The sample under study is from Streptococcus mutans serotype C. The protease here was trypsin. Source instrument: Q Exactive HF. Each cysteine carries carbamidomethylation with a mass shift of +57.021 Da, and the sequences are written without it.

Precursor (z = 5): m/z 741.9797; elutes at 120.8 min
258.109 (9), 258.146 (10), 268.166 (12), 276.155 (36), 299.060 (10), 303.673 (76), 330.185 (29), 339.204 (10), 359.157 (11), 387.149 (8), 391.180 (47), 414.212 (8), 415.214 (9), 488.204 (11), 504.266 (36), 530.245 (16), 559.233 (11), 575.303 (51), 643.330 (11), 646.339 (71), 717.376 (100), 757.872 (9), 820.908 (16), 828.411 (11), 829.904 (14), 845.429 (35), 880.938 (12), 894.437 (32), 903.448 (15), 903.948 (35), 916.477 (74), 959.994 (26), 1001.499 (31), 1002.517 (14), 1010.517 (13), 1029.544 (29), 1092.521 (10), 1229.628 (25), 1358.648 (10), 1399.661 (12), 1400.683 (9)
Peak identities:
int QE 258.11
y2-H2O+ 258.15
b3-H2O+ 268.17
y2+ 276.16
int TQE 359.16
int QEE 387.15
y3+ 391.18
y8-H2O++ 414.21
b4+ 415.21
y4+ 504.27
b5+ 530.25
y5+ 575.30
b6+ 643.33
y6+ 646.34
y7+ 717.38
b15-H2O++ 820.91
y8-NH3+ 828.41
b15++ 829.90
y8+ 845.43
y17++ 894.44
b16++ 903.45
y9+ 916.48
b17++ 959.99
b18-H2O++ 1001.50
b18++ 1010.52
y10+ 1029.54
y12+ 1229.63
Hits:
  ATLEDIKEREETVGSFITVTQEEALAQAAAIDEK - 0.99
Molecular formula: C159H261N41O60; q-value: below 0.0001; Source protein: Glutamyl-tRNA(Gln) amidotransferase subunit A (gatA, Q8DSG5); Protein positions: 28-61; Protein's organism: Streptococcus mutans; Observed mass: 3704.862 Da